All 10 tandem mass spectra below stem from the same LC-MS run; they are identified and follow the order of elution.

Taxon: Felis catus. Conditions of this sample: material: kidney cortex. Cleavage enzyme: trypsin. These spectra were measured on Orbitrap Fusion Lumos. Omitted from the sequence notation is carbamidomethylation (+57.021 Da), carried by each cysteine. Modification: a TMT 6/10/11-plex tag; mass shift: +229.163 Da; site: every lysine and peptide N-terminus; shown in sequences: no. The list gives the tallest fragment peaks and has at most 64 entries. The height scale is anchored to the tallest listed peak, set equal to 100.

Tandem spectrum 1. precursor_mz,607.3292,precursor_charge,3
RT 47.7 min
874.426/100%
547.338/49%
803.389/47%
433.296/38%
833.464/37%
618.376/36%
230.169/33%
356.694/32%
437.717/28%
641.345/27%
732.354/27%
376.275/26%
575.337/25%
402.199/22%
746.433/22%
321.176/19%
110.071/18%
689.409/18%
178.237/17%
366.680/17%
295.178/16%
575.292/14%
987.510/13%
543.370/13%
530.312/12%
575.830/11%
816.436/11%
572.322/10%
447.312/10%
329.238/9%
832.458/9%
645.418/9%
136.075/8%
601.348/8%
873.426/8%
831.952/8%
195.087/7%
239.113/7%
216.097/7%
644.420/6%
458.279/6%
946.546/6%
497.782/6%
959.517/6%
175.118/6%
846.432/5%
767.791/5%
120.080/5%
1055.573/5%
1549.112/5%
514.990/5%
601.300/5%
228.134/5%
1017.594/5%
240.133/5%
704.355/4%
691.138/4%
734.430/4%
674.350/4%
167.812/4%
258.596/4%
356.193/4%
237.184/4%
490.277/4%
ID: VENCAALSGAANGK
Estimated confidence: very high
Mods: only the fixed ones
Source protein: C-type lectin domain family 3 member B (CLEC3B, A0ABI8ARZ4)
Annotated peaks:
874.426/100% b6
547.338/49% y3
803.389/47% b5
433.296/38% y2
833.464/37% y7
618.376/36% y4
230.169/33% tag ion
356.694/32% ?
437.717/28% ?
641.345/27% ?
732.354/27% b4
376.275/26% y1
575.337/25% ?
402.199/22% ?
746.433/22% y6
321.176/19% ?
110.071/18% ?
689.409/18% y5
178.237/17% ?
366.680/17% ?
295.178/16% ?
575.292/14% ?
987.510/13% b7
543.370/13% ?
530.312/12% y3-NH3
575.830/11% ?
816.436/11% y7-NH3
572.322/10% b3
447.312/10% ?
329.238/9% b1
832.458/9% ?
645.418/9% ?
136.075/8% ?
601.348/8% y4-NH3
873.426/8% ?
831.952/8% ?
195.087/7% ?
239.113/7% ?
216.097/7% SGA internal
644.420/6% ?
458.279/6% b2
946.546/6% y8
497.782/6% ?
959.517/6% a7
175.118/6% ?
846.432/5% a6
767.791/5% ?
120.080/5% ?
1055.573/5% ?
1549.112/5% ?
514.990/5% ?
601.300/5% ?
228.134/5% ?
1017.594/5% y9
240.133/5% ?
704.355/4% a4
691.138/4% ?
734.430/4% ?
674.350/4% ?
167.812/4% ?
258.596/4% ?
356.193/4% ?
237.184/4% ?
490.277/4% ?

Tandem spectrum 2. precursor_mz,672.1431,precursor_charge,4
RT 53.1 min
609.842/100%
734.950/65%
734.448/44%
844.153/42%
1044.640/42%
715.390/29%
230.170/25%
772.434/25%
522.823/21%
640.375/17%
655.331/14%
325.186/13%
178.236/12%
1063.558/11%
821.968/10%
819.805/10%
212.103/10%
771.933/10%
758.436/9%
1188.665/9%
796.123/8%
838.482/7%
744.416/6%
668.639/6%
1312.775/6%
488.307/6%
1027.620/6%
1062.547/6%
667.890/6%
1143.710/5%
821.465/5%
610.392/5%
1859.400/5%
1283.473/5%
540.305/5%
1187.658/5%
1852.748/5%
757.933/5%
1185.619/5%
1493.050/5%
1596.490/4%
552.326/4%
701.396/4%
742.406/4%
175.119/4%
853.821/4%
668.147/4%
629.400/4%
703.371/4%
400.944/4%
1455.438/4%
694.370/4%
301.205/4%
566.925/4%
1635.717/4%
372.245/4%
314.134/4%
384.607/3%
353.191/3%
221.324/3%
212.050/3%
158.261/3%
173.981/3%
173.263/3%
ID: AASGTKEDPNLVPSITNKR
Estimated confidence: high
Mods: only the fixed ones
Source protein: Cytochrome c oxidase subunit 5B, mitochondrial (COX5B, A0ABI7XDT4)
Annotated peaks:
609.842/100% b8++
734.950/65% y11++ M+1
734.448/44% y11++
844.153/42% ?
1044.640/42% y7
715.390/29% b10++
230.170/25% tag ion
772.434/25% ?
522.823/21% y7++
640.375/17% ?
655.331/14% ?
325.186/13% PNL internal
178.236/12% ?
1063.558/11% ?
821.968/10% ?
819.805/10% ?
212.103/10% ?
771.933/10% b11++
758.436/9% ?
1188.665/9% ?
796.123/8% ?
838.482/7% ?
744.416/6% ?
668.639/6% ?
1312.775/6% ?
488.307/6% ?
1027.620/6% y7-NH3
1062.547/6% ?
667.890/6% parent-NH3++++
1143.710/5% y8
821.465/5% b12++
610.392/5% ?
1859.400/5% ?
1283.473/5% ?
540.305/5% ?
1187.658/5% ?
1852.748/5% ?
757.933/5% ?
1185.619/5% ?
1493.050/5% ?
1596.490/4% ?
552.326/4% b7++
701.396/4% ?
742.406/4% ?
175.119/4% y1
853.821/4% ?
668.147/4% ?
629.400/4% y3-NH3
703.371/4% ?
400.944/4% ?
1455.438/4% ?
694.370/4% ?
301.205/4% b1
566.925/4% ?
1635.717/4% ?
372.245/4% b2
314.134/4% ?
384.607/3% ?
353.191/3% ?
221.324/3% ?
212.050/3% ?
158.261/3% ?
173.981/3% ?
173.263/3% ?

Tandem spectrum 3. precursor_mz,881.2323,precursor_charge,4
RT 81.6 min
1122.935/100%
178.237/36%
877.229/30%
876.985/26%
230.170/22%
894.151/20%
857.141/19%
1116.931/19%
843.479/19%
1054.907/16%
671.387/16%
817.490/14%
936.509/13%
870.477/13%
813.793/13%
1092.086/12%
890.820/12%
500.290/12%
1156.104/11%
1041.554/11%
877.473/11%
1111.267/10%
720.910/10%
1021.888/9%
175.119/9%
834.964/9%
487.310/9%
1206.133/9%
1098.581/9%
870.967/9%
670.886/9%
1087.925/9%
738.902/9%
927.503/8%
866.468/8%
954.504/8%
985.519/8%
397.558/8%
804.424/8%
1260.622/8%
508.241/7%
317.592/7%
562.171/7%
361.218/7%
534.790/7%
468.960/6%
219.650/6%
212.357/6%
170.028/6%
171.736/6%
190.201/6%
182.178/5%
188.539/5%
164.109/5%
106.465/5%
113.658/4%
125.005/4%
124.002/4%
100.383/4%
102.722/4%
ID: SGLLAGDRLVEVNGENVEKETHQQVVSR
Estimated confidence: high
Mods: only the fixed ones
Source protein: Na(+)/H(+) exchange regulatory cofactor NHE-RF (SLC9A3R1, A0ABI8AF27)
Annotated peaks:
1122.935/100% ?
178.237/36% ?
877.229/30% parent-NH3++++ M+1
876.985/26% parent-NH3++++
230.170/22% tag ion
894.151/20% ?
857.141/19% ?
1116.931/19% ?
843.479/19% b7
1054.907/16% ?
671.387/16% ?
817.490/14% ?
936.509/13% y8-H2O
870.477/13% b15++
813.793/13% b19+++
1092.086/12% ?
890.820/12% ?
500.290/12% b8++
1156.104/11% y18++
1041.554/11% b18++
877.473/11% parent-NH3++++ M+2
1111.267/10% ?
720.910/10% y10++
1021.888/9% ?
175.119/9% y1
834.964/9% y12++
487.310/9% b3
1206.133/9% ?
1098.581/9% ?
870.967/9% ?
670.886/9% b11++
1087.925/9% ?
738.902/9% ?
927.503/8% b16++
866.468/8% ?
954.504/8% y8
985.519/8% ?
397.558/8% ?
804.424/8% ?
1260.622/8% ?
508.241/7% ?
317.592/7% ?
562.171/7% ?
361.218/7% y3
534.790/7% ?
468.960/6% ?
219.650/6% ?
212.357/6% ?
170.028/6% ?
171.736/6% ?
190.201/6% ?
182.178/5% ?
188.539/5% ?
164.109/5% ?
106.465/5% ?
113.658/4% ?
125.005/4% ?
124.002/4% ?
100.383/4% ?
102.722/4% ?

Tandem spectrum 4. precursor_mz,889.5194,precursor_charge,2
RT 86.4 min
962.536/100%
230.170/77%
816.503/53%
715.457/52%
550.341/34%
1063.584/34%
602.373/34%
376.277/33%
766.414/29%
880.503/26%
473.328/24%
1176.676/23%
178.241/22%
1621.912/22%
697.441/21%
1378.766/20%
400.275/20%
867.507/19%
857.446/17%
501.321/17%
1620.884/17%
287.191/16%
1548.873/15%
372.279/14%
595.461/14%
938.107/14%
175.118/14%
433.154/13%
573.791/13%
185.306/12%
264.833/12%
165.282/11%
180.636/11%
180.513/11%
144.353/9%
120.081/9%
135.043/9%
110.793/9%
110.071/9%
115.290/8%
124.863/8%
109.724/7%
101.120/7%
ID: GLTTLTPVSESSK
Estimated confidence: very high
Mods: only the fixed ones
Source protein: Transporter (SLC6A8, A0ABI7VUG6)
Annotated peaks:
962.536/100% y7
230.170/77% tag ion
816.503/53% b6
715.457/52% b5
550.341/34% y3
1063.584/34% y8
602.373/34% b4
376.277/33% y1
766.414/29% y5
880.503/26% ?
473.328/24% a3
1176.676/23% y9
178.241/22% ?
1621.912/22% ?
697.441/21% b5-H2O
1378.766/20% y11
400.275/20% b2
867.507/19% ?
857.446/17% ?
501.321/17% b3
1620.884/17% ?
287.191/16% b1
1548.873/15% ?
372.279/14% a2
595.461/14% ?
938.107/14% ?
175.118/14% ?
433.154/13% ?
573.791/13% ?
185.306/12% ?
264.833/12% ?
165.282/11% ?
180.636/11% ?
180.513/11% ?
144.353/9% ?
120.081/9% ?
135.043/9% ?
110.793/9% ?
110.071/9% ?
115.290/8% ?
124.863/8% ?
109.724/7% ?
101.120/7% ?

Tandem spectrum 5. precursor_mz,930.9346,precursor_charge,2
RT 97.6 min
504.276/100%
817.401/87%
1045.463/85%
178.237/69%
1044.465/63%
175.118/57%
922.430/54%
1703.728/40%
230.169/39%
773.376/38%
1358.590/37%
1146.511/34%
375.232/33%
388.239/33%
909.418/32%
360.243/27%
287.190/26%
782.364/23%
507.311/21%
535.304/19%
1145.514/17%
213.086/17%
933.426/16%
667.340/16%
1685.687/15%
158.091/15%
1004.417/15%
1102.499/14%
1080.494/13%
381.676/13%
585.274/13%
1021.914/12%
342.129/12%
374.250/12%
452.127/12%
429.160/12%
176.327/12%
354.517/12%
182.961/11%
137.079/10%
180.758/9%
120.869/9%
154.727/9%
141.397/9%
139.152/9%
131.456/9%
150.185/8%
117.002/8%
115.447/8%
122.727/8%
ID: GTFCSFDTPDESIR
Estimated confidence: very high
Mods: only the fixed ones
Source protein: 4-aminobutyrate aminotransferase, mitochondrial (ABAT, A0ABI7WPM3)
Annotated peaks:
504.276/100% y4
817.401/87% y7
1045.463/85% ?
178.237/69% ?
1044.465/63% b7
175.118/57% y1
922.430/54% parent-NH3++
1703.728/40% ?
230.169/39% tag ion
773.376/38% ?
1358.590/37% ?
1146.511/34% ?
375.232/33% y3
388.239/33% b2
909.418/32% ?
360.243/27% a2
287.190/26% b1
782.364/23% b5
507.311/21% a3
535.304/19% b3
1145.514/17% b8
213.086/17% PD internal
933.426/16% ?
667.340/16% ?
1685.687/15% ?
158.091/15% y1-NH3
1004.417/15% ?
1102.499/14% ?
1080.494/13% ?
381.676/13% ?
585.274/13% ?
1021.914/12% ?
342.129/12% PDE internal
374.250/12% ?
452.127/12% ?
429.160/12% DTPD internal
176.327/12% ?
354.517/12% ?
182.961/11% ?
137.079/10% ?
180.758/9% ?
120.869/9% ?
154.727/9% ?
141.397/9% ?
139.152/9% ?
131.456/9% ?
150.185/8% ?
117.002/8% ?
115.447/8% ?
122.727/8% ?

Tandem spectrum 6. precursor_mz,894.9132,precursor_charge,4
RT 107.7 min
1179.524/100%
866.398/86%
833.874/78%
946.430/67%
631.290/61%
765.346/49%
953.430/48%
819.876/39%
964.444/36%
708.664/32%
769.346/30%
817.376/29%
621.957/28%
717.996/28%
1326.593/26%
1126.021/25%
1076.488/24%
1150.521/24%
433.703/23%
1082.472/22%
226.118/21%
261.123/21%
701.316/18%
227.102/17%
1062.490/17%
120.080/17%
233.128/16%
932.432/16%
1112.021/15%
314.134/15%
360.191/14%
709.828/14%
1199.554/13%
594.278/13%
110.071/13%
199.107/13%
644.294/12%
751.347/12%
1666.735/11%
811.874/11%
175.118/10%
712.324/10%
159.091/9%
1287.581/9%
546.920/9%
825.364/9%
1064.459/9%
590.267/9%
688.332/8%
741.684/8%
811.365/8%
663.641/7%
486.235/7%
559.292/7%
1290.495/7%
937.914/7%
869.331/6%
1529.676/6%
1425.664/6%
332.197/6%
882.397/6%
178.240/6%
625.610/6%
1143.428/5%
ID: EAEEEFWHNQHPQPYVFPESPGGTSYER
Estimated confidence: very high
Mods: only the fixed ones
Source protein: NADH dehydrogenase [ubiquinone] 1 beta subcomplex subunit 9 (NDUFB9, A0ABI7YNV7)
Annotated peaks:
1179.524/100% y11
866.398/86% y8
833.874/78% b11++
946.430/67% b13++
631.290/61% b13+++
765.346/49% b10++
953.430/48% y9
819.876/39% ?
964.444/36% b6
708.664/32% ?
769.346/30% y7
817.376/29% b5
621.957/28% ?
717.996/28% b15+++
1326.593/26% y12
1126.021/25% b16++
1076.488/24% b15++
1150.521/24% b7
433.703/23% y8++
1082.472/22% y10
226.118/21% PQ internal
261.123/21% PY internal
701.316/18% b9++
227.102/17% PE internal
1062.490/17% ?
120.080/17% immonium F
233.128/16% PY-CO internal
932.432/16% ?
1112.021/15% ?
314.134/15% PES internal
360.191/14% PYV internal
709.828/14% ?
1199.554/13% b17++
594.278/13% ?
110.071/13% immonium H
199.107/13% PE-CO internal
644.294/12% b8++
751.347/12% ?
1666.735/11% b11
811.874/11% ?
175.118/10% y1
712.324/10% y6
159.091/9% immonium W
1287.581/9% b8
546.920/9% ?
825.364/9% b11-NH3++
1064.459/9% y10-H2O
590.267/9% y11++
688.332/8% b4
741.684/8% ?
811.365/8% ?
663.641/7% b14+++
486.235/7% PQPY internal
559.292/7% b3
1290.495/7% ?
937.914/7% b13-NH3++
869.331/6% ?
1529.676/6% b10
1425.664/6% y13
332.197/6% ?
882.397/6% b12++
178.240/6% ?
625.610/6% ?
1143.428/5% ?

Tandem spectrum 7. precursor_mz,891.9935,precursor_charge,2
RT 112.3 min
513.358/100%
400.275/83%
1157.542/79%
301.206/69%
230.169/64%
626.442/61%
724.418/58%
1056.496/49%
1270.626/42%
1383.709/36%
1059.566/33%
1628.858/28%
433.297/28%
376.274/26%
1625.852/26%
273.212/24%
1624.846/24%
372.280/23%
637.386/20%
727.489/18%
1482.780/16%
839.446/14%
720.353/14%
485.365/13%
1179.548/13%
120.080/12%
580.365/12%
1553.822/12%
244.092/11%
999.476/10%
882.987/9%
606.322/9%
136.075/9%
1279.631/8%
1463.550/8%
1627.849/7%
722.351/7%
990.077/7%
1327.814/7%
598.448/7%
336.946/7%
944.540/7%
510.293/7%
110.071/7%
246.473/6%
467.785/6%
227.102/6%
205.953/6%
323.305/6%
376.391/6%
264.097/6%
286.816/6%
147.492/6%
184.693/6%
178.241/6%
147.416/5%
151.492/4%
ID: AVLITGCDSGFGK
Estimated confidence: very high
Mods: only the fixed ones
Annotated peaks:
513.358/100% b3
400.275/83% b2
1157.542/79% y9
301.206/69% b1
230.169/64% tag ion
626.442/61% b4
724.418/58% y5
1056.496/49% y8
1270.626/42% y10
1383.709/36% y11
1059.566/33% b8
1628.858/28% ?
433.297/28% y2
376.274/26% y1
1625.852/26% ?
273.212/24% a1
1624.846/24% ?
372.280/23% a2
637.386/20% y4
727.489/18% b5
1482.780/16% y12
839.446/14% y6
720.353/14% ?
485.365/13% a3
1179.548/13% ?
120.080/12% immonium F
580.365/12% y3
1553.822/12% ?
244.092/11% ?
999.476/10% y7
882.987/9% parent-H2O++
606.322/9% ?
136.075/9% ?
1279.631/8% ?
1463.550/8% ?
1627.849/7% ?
722.351/7% ?
990.077/7% ?
1327.814/7% ?
598.448/7% a4
336.946/7% ?
944.540/7% b7
510.293/7% ?
110.071/7% ?
246.473/6% ?
467.785/6% ?
227.102/6% ?
205.953/6% ?
323.305/6% ?
376.391/6% ?
264.097/6% ?
286.816/6% ?
147.492/6% ?
184.693/6% ?
178.241/6% ?
147.416/5% ?
151.492/4% ?

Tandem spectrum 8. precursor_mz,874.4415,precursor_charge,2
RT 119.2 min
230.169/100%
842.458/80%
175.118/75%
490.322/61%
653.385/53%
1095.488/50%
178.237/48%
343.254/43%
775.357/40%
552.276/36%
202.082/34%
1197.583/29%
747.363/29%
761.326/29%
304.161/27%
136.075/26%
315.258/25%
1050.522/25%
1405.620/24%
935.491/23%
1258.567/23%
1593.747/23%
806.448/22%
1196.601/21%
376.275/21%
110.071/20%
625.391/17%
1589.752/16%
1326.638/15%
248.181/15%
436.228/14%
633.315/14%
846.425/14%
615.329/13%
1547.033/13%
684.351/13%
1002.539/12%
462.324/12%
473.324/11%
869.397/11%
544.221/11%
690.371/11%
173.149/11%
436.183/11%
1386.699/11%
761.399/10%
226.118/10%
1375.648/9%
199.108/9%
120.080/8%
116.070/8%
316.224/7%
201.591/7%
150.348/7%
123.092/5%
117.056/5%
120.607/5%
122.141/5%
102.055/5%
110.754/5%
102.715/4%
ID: IFYPETTDVYDR
Estimated confidence: very high
Mods: only the fixed ones
Source protein: IQ motif containing GTPase activating protein 2 (IQGAP2, A0ABI7Z515)
Annotated peaks:
230.169/100% tag ion
842.458/80% ?
175.118/75% y1
490.322/61% b2
653.385/53% b3
1095.488/50% y9
178.237/48% ?
343.254/43% b1
775.357/40% ?
552.276/36% y4
202.082/34% ?
1197.583/29% ?
747.363/29% ?
761.326/29% ?
304.161/27% ?
136.075/26% immonium Y
315.258/25% a1
1050.522/25% ?
1405.620/24% y11
935.491/23% ?
1258.567/23% ?
1593.747/23% ?
806.448/22% ?
1196.601/21% b8
376.275/21% ?
110.071/20% ?
625.391/17% a3
1589.752/16% ?
1326.638/15% ?
248.181/15% ?
436.228/14% ?
633.315/14% ?
846.425/14% ?
615.329/13% ?
1547.033/13% ?
684.351/13% ?
1002.539/12% ?
462.324/12% a2
473.324/11% ?
869.397/11% y7
544.221/11% PETTD internal
690.371/11% ?
173.149/11% ?
436.183/11% y3-NH3
1386.699/11% ?
761.399/10% ?
226.118/10% ?
1375.648/9% ?
199.108/9% ?
120.080/8% immonium F
116.070/8% ?
316.224/7% ?
201.591/7% ?
150.348/7% ?
123.092/5% ?
117.056/5% ?
120.607/5% ?
122.141/5% ?
102.055/5% immonium E
110.754/5% ?
102.715/4% ?

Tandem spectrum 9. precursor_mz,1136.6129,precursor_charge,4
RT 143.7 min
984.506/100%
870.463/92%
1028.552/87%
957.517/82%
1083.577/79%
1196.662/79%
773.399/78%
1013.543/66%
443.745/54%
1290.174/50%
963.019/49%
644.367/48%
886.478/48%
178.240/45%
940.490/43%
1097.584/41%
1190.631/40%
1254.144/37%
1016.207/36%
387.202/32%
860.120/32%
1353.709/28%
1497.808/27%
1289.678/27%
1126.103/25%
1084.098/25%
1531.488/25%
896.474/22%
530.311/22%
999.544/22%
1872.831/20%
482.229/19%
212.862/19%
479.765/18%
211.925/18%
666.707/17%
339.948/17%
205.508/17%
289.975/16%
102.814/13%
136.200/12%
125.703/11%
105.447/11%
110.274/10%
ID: AGTANELAAPTPKEDTPAGQQAQLNLSTLLVNPEGPTLTR
Estimated confidence: high
Mods: only the fixed ones
Source protein: Fatty acid synthase (FASN, A0ABI7YDG3)
Annotated peaks:
984.506/100% y9
870.463/92% y8
1028.552/87% b9
957.517/82% b8
1083.577/79% y10
1196.662/79% y11
773.399/78% b6
1013.543/66% b16++
443.745/54% ?
1290.174/50% b22++ M+1
963.019/49% b15++
644.367/48% ?
886.478/48% b7
178.240/45% ?
940.490/43% b8-NH3
1097.584/41% b18++
1190.631/40% ?
1254.144/37% b21++
1016.207/36% ?
387.202/32% ?
860.120/32% ?
1353.709/28% b23++
1497.808/27% y14
1289.678/27% b22++
1126.103/25% b19++
1084.098/25% ?
1531.488/25% ?
896.474/22% ?
530.311/22% b4
999.544/22% ?
1872.831/20% ?
482.229/19% ?
212.862/19% ?
479.765/18% ?
211.925/18% ?
666.707/17% ?
339.948/17% ?
205.508/17% ?
289.975/16% ?
102.814/13% ?
136.200/12% ?
125.703/11% ?
105.447/11% ?
110.274/10% ?

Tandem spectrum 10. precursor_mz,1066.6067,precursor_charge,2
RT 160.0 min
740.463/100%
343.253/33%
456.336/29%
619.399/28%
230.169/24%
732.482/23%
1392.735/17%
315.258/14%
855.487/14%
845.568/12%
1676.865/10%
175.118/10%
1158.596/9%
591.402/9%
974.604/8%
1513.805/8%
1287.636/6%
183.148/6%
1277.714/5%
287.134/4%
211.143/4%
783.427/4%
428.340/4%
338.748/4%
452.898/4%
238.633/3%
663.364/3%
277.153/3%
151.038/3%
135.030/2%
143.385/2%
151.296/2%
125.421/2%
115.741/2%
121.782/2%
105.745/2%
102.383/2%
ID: LLYLLESTDDPIIIER
Estimated confidence: very high
Mods: only the fixed ones
Source protein: Armadillo repeat-containing domain-containing protein (LYPLA2, A0ABI7XXY3)
Annotated peaks:
740.463/100% y6
343.253/33% b1
456.336/29% b2
619.399/28% b3
230.169/24% tag ion
732.482/23% b4
1392.735/17% b10
315.258/14% a1
855.487/14% y7
845.568/12% b5
1676.865/10% y14
175.118/10% y1
1158.596/9% y10
591.402/9% a3
974.604/8% b6
1513.805/8% y13
1287.636/6% y11
183.148/6% PI-CO internal
1277.714/5% b9
287.134/4% y2-NH3
211.143/4% PI internal
783.427/4% ?
428.340/4% a2
338.748/4% ?
452.898/4% ?
238.633/3% ?
663.364/3% ?
277.153/3% LY internal
151.038/3% ?
135.030/2% ?
143.385/2% ?
151.296/2% ?
125.421/2% ?
115.741/2% ?
121.782/2% ?
105.745/2% ?
102.383/2% ?